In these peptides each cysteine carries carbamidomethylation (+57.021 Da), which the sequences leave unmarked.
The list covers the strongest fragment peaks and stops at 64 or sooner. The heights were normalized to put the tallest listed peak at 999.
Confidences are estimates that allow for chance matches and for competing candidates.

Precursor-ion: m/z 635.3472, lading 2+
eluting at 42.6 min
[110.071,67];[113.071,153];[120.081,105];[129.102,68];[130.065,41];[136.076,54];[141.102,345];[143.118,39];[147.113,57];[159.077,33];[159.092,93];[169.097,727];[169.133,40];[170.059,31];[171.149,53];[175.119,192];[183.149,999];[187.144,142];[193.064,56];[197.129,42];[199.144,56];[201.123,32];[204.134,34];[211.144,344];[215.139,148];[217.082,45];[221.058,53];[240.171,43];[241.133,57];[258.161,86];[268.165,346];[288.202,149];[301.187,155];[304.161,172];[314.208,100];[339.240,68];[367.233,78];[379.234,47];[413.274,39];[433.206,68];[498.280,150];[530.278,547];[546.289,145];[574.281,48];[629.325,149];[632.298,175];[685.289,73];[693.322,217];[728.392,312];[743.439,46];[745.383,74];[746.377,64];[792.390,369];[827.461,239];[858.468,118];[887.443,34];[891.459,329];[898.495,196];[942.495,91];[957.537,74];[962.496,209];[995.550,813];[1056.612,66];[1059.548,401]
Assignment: PLPAVVM[Oxidation]LEER (prob. 0.99)
Formula: C56H96N14O17S
Calculated monoisotopic mass: 1268.6799 Da
Share of listed intensity explained: 61%
Measured neutral mass: 1268.680 Da
Stretches of unproven order: P1-L2
Identified fragments:
- a2, 183.15
- y9-CH4SO, 995.55
- y9²⁺, 530.28
- y9, 1059.55
- y6, 792.39
- int. PAV, 268.17
- b2, 211.14
- y7, 891.46
- y6-CH4SO, 728.39
- y7-CH4SO, 827.46
- y5, 693.32
- y8, 962.50
- y8-CH4SO, 898.50
- y1, 175.12
- y2, 304.16
- y9-CH4SO²⁺, 498.28
- y5-CH4SO, 629.33
- y4, 546.29
- int. PAVV, 367.23
- y3, 433.21
- b4, 379.23

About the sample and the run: The protease here was trypsin. The spectra come from Q Exactive, and fragmentation was by HCD.